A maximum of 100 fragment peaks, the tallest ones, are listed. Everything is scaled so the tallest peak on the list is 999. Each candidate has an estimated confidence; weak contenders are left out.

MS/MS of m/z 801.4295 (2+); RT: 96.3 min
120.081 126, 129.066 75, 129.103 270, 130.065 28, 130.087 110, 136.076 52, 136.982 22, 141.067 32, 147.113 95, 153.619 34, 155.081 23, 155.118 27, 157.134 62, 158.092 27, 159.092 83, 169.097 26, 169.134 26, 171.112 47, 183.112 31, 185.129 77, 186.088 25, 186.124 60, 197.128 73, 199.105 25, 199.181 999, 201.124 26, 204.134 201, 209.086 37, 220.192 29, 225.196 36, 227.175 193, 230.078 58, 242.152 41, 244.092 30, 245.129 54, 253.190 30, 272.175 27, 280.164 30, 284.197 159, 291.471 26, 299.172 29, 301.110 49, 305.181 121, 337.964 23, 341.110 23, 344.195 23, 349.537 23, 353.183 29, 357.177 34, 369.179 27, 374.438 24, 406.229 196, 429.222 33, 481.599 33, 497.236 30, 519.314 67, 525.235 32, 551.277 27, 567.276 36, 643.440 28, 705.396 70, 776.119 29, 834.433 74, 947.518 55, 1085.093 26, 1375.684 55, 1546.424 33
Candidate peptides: {"LIGADNALEWITTGK": "fair, 70%", "IIGADNALEWITTGK": "speculative, 30%"}
The sequence fits with Ile and with Leu.
Neutral mass: 1600.844 Da
Annotated peaks under the best match: [(129.07, "internal GA"), (129.10, "y1-H2O"), (130.09, "y1-NH3"), (147.11, "y1"), (157.13, "internal AL-CO"), (158.09, "internal NA-CO"), (159.09, "W immonium"), (171.11, "internal IG"), (185.13, "internal AL"), (186.09, "internal NA"), (186.12, "y2-H2O"), (199.18, "a2"), (204.13, "y2"), (227.18, "b2"), (230.08, "internal DN"), (242.15, "internal IGA"), (244.09, "internal GAD"), (284.20, "b3"), (299.17, "internal NAL"), (305.18, "y3"), (357.18, "internal IGAD"), (406.23, "y4"), (519.31, "y5"), (567.28, "b6-NH3"), (705.40, "y6"), (834.43, "y7"), (947.52, "y8"), (1375.68, "y13")]

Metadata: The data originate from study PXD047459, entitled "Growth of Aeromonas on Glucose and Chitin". The study's record names Aeromonas bestiarum and Aeromonas rivuli. Two Aeromonas strains found in drinking water distribution systems were grown in biological triplicate shake flasks on M9 minimal medium with either glucose or amorphous chitin as the sole carbon (and, for chitin, nitrogen) source. Cell pellets and culture supernatants (secretome) were harvested at the growth plateau and analysed by label-free quantitative shotgun proteomics. The aim was to find the enzymes, transporters and pathways used to degrade and use chitin. Cell pellets were lysed with beads and sonication; proteins from cells or supernatant were TCA precipitated, reduced, alkylated and trypsin digested, then HLB desalted. NanoLC C18 with a 240 min gradient on a Q Exactive Plus, DDA top10 HCD, duplicate injections. Sample details: strain: DSM 13956; material: culture supernatant (secretome); medium: M9 minimal medium with amorphous chitin 0.5 g/L. Peptides were generated by digestion with trypsin. MS/MS fragmentation: HCD.